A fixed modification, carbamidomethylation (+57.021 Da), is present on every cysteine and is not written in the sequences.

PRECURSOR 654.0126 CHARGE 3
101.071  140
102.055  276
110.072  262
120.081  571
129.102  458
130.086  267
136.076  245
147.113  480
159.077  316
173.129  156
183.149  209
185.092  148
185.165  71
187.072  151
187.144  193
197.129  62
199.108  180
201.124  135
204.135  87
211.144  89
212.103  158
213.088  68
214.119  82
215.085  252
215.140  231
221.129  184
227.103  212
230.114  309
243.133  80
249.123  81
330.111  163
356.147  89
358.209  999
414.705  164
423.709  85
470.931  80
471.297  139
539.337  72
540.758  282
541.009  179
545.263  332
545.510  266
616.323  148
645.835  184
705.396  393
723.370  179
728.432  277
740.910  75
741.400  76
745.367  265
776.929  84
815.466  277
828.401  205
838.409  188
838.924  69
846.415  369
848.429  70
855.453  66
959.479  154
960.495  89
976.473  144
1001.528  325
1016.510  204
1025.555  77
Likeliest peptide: MRSIQETLGESGSLLPNK
Confidence in the match: 0.99
Competing matches: none
Mods: none
Theoretical neutral mass: 1959.0095 Da
Matched intensity: 39%
Bonds covered: 10 of 17
Protein match: Small ribosomal subunit protein mS37 (CHCHD1, Q96BP2)
Position in protein: 86-103
Organism: Homo sapiens
Measured neutral mass: 1959.016 Da
Stretches of unproven order: M1-Q5, G12-L14, P16-N17
Peak labels:
- 101.071: Imm-Q
- 102.055: Imm-E
- 129.102: y1-H2O
- 130.086: y1-NH3
- 147.113: y1
- 358.209: y3
- 414.705: b7-H2O++
- 423.709: b7++
- 471.297: y4
- 616.323: b5
- 728.432: y7
- 745.367: b6
- 815.466: y8
- 828.401: b7-H2O
- 846.415: b7
- 1001.528: y10
- 1016.510: b9

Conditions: Material from Homo sapiens was analysed. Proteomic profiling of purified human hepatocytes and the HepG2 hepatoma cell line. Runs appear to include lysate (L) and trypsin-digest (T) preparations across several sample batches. The sample: method: Q Exactive, LC-MS/MS. Digested with trypsin. Peptide fragmentation: HCD.